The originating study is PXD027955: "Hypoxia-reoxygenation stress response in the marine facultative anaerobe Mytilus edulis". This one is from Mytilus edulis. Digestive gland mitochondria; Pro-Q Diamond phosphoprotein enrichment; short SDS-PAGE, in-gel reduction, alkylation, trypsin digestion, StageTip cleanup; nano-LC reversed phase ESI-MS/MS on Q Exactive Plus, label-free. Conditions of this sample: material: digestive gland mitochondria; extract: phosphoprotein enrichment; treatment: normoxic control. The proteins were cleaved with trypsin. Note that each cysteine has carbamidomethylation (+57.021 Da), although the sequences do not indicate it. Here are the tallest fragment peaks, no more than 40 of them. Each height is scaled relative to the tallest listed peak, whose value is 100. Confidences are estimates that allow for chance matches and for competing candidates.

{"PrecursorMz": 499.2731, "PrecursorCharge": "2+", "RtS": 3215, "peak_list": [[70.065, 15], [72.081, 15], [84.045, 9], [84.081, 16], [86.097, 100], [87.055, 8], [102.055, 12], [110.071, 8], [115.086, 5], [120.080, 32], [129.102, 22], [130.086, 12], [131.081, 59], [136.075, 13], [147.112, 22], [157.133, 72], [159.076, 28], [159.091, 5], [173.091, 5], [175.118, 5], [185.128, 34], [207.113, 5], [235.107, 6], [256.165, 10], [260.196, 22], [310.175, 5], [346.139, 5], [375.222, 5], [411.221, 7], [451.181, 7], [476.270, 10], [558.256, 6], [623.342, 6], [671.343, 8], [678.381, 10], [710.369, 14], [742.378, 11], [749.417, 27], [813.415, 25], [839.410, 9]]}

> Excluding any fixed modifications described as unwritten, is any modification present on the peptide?
Yep: oxidation on M6.

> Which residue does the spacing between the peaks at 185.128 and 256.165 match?
Observed 71.037, residue mass 71.037, matched to alanine (A).

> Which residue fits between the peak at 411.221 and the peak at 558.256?
Difference 147.035, in line with methionine (M) with oxidation (residue mass 147.035).

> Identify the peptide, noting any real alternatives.
ALAALM[+15.9949]TYK
P(correct): 99%
Also possible: none

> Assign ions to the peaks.
84.08 immonium K-NH3
86.10 immonium L/I
129.10 y1-H2O
130.09 y1-NH3
136.08 immonium Y
147.11 y1
157.13 a2
185.13 b2
256.17 b3
310.18 y2
411.22 y3
558.26 y4
671.34 y5
678.38 y6-CH4SO
742.38 y6
749.42 y7-CH4SO
813.42 y7